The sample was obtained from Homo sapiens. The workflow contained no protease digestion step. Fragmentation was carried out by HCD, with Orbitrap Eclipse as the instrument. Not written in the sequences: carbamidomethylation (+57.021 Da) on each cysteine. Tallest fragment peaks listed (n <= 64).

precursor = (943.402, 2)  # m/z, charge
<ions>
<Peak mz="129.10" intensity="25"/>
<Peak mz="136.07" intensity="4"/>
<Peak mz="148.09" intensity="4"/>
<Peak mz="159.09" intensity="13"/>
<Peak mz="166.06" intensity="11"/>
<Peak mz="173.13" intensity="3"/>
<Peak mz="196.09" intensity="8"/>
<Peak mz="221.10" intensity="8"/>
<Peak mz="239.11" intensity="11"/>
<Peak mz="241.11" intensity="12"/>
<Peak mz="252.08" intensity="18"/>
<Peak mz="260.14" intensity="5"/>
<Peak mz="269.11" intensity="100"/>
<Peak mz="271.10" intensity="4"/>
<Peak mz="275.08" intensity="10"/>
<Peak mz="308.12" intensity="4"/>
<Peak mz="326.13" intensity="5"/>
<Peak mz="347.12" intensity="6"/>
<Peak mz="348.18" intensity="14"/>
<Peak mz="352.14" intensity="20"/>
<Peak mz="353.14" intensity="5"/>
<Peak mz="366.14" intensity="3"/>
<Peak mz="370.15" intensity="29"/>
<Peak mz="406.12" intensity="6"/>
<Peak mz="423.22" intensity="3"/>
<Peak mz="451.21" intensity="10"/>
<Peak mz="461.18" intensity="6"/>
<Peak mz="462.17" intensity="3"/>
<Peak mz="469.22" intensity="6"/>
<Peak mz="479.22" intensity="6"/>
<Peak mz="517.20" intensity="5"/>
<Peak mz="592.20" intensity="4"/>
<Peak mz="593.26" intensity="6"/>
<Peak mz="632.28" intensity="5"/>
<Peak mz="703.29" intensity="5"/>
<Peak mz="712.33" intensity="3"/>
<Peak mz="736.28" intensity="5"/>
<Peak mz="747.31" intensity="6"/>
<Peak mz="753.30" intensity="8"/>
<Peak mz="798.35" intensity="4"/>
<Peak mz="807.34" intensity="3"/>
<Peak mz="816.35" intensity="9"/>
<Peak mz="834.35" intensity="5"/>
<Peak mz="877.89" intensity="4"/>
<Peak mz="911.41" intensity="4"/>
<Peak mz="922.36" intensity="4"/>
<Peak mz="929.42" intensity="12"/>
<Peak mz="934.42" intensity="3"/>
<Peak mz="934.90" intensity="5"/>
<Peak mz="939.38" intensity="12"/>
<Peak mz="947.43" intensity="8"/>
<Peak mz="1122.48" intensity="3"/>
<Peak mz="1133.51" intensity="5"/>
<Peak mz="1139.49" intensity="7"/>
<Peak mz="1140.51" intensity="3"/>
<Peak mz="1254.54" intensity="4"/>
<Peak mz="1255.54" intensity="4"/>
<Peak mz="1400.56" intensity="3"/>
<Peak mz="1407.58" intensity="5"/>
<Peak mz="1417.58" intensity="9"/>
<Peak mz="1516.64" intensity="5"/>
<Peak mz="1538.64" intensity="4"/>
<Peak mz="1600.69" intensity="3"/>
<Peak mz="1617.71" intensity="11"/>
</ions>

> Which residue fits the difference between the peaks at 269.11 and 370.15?
The spacing comes out at 101.04. That corresponds to threonine (T), residue mass 101.05.

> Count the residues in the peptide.
15 residues long.

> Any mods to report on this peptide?
No, none to report.

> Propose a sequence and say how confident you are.
MHTVYDSIWCNMKSN, probability 99%

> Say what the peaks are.
Y immonium = 136.07, W immonium = 159.09, internal HT-H2O = 221.10, internal HT = 239.11, a2+ = 241.11, internal MK = 260.14, b2+ = 269.11, internal CN = 275.08, internal WC = 347.12, y3+ = 348.18, b3-H2O+ = 352.14, b3+ = 370.15, internal CNM = 406.12, b4-H2O+ = 451.21, y7-H2O++ = 461.18, b4+ = 469.22, y4+ = 479.22, internal WCNM = 592.20, y5+ = 593.26, b5+ = 632.28, y6-NH3+ = 736.28, b6+ = 747.31, y6+ = 753.30, b7-H2O+ = 816.35, b7+ = 834.35, y14++ = 877.89, y7-NH3+ = 922.36, b8-H2O+ = 929.42, precursor-H2O++ = 934.42, precursor-NH3++ = 934.90, y7+ = 939.38, b8+ = 947.43, y9-NH3+ = 1122.48, b9+ = 1133.51, y9+ = 1139.49, y10+ = 1254.54, y10+ isotope = 1255.54, y11-NH3+ = 1400.56, b11+ = 1407.58, y11+ = 1417.58, y12+ = 1516.64, b12+ = 1538.64, y13-NH3+ = 1600.69, y13+ = 1617.71

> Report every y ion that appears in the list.
y3, y4, y5, y6, y7, y9, y10, y11, y12, y13 and y14.

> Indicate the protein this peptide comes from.
Mammaglobin-B (SCGB2A1, O75556), residues 81 to 95.

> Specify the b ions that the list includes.
b2, b3, b4, b5, b6, b7, b8, b9, b11 and b12.